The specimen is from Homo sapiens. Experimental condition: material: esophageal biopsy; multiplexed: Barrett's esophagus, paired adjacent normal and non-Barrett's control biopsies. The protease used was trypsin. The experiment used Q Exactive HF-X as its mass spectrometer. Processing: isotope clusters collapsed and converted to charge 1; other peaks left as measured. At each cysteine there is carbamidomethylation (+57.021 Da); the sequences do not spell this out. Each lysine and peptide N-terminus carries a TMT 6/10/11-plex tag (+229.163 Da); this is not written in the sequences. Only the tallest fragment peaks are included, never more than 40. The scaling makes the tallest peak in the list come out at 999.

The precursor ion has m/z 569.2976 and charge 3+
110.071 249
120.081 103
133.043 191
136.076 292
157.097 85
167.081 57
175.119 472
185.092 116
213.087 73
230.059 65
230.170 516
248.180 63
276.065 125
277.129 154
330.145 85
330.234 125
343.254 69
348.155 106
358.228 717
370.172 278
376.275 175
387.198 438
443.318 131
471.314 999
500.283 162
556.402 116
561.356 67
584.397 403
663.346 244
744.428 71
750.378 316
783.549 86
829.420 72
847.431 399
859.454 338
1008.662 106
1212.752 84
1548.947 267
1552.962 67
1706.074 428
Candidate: QLICDPSYIPDR, 0.99
Modifications: only the fixed ones
Molecular formula: C72[13C]4H121N18[15N]O23S
Precursor error: +0.1 ppm
Share of listed intensity explained: 78%
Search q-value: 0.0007
Source protein: Rab GDP dissociation inhibitor alpha (GDI1, P31150)
Residues: 279-290
Observed mass: 1704.871 Da
Residues the ladder does not order: P10-D11
Fragment matches:
* 133.043 = immonium C(cam)
* 136.076 = immonium Y
* 157.097 = internal PS-CO
* 167.081 = internal PS-H2O
* 175.119 = y1
* 185.092 = internal PS
* 213.087 = internal DP
* 230.170 = intact tag
* 276.065 = internal CD
* 330.145 = internal PSY-H2O
* 330.234 = a1
* 348.155 = internal PSY
* 358.228 = b1
* 370.172 = y3-NH3
* 387.198 = y3
* 443.318 = a2
* 471.314 = b2
* 500.283 = y4
* 556.402 = a3
* 584.397 = b3
* 663.346 = y5
* 744.428 = b4
* 750.378 = y6
* 829.420 = y7-H2O
* 847.431 = y7
* 859.454 = b5